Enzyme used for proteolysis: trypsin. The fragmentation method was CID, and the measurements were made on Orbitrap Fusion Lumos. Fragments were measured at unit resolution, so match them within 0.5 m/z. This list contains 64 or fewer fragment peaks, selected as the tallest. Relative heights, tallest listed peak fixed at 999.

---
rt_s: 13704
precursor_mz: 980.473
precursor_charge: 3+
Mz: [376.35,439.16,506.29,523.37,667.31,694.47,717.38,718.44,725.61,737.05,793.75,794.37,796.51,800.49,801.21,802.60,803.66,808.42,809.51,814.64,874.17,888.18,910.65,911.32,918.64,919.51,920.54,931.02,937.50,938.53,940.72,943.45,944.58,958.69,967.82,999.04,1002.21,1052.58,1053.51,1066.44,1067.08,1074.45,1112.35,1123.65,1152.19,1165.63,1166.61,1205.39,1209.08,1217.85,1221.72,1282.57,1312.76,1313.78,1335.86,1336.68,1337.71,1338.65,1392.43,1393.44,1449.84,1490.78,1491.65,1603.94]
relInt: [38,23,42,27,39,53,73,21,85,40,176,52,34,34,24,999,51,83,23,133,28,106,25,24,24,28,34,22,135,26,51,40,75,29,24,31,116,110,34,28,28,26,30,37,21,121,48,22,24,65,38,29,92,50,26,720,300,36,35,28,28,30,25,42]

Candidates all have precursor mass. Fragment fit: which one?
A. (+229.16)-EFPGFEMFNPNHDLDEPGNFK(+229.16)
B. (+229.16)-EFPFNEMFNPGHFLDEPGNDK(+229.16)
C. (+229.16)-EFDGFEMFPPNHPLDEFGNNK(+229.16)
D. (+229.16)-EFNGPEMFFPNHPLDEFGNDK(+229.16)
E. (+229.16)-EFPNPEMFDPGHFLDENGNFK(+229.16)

(+229.16)-EFPNPEMFDPGHFLDENGNFK(+229.16), candidate E.

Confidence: high
What each peak is:
376.35,y1
506.29,b2
523.37,y2
694.47,y4
725.61,y10++
793.75,y12-H2O++ or y12-NH3++
796.51,b5-H2O
802.60,y12++
808.42,y5
809.51,y5 isotope
814.64,b12++
888.18,b13++
919.51,y6-H2O
920.54,y6-NH3
937.50,y6
938.53,y6 isotope
943.45,b6
944.58,b14++
999.04,y15++
1002.21,b15++
1052.58,y7
1053.51,y7 isotope
1066.44,b16++
1074.45,b7
1123.65,b17++
1152.19,b18++
1165.63,y8
1166.61,y8 isotope
1217.85,y19++
1221.72,b8
1312.76,y9
1313.78,y9 isotope
1336.68,b9
1337.71,b9 isotope
1449.84,y10
1490.78,b11
1491.65,b11 isotope
1603.94,y12